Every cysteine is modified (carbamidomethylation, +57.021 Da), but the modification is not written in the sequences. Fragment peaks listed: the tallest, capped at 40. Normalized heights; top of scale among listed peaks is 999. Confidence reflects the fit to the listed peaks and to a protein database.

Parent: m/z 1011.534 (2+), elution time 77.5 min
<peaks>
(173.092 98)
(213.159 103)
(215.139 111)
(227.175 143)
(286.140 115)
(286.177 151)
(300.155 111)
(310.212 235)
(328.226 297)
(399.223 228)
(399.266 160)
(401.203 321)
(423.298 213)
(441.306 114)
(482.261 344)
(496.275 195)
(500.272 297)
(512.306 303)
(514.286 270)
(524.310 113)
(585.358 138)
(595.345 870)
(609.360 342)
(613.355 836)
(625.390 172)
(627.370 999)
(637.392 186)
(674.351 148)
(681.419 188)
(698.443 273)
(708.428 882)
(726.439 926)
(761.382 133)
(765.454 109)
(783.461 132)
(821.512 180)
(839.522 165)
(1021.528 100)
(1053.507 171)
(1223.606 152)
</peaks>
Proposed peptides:
1. LVNAVDEFILFSPFGEPK	0.60
Fragment matches:
674.35 → y6
761.38 → y7
1021.53 → y9
213.16 → b2

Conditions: Conditions of this sample: organism: Metallosphaera javensis; material: whole cells; treatment: none (host monoculture). Enzyme: trypsin. Which instrument and fragmentation? Orbitrap Exploris 480 and HCD.